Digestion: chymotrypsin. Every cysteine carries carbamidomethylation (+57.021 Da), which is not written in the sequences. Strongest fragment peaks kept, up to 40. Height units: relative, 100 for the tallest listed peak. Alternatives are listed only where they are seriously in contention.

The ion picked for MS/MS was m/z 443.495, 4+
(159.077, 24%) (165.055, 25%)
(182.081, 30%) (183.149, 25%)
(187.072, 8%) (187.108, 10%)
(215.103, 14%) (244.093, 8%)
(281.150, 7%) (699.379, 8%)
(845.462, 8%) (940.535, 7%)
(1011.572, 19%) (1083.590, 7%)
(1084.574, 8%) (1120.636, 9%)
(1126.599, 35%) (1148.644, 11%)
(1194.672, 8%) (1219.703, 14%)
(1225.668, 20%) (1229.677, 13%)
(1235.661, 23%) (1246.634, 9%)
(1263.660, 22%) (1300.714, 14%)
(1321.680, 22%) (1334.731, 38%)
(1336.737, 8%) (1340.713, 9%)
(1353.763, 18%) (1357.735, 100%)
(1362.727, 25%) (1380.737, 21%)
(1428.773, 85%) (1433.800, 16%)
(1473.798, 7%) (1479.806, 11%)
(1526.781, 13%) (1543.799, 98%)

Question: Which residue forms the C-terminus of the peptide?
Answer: Tyrosine (Y).

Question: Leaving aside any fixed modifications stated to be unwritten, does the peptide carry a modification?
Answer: No.

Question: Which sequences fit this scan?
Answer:
- KVDAGAVREAISRHVY (near certain, 99%)

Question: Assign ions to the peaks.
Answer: y1 at 182.08, y2 at 281.15, y7 at 845.46, y10 at 1229.68, y11 at 1300.71, y12 at 1357.74, y13 at 1428.77, y14 at 1543.80, b13 at 1353.76, y12-NH3 at 1340.71, y14-NH3 at 1526.78, b13-NH3 at 1336.74, b14-NH3 at 1473.80, int(DA-CO) at 159.08, int(DA) at 187.07, int(VD-CO) at 187.11, int(VD) at 215.10, int(DAG) at 244.09

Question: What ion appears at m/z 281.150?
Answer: The peak at m/z 281.150 is the ion y2, which here means the last 2 residues (VY), charge 1+.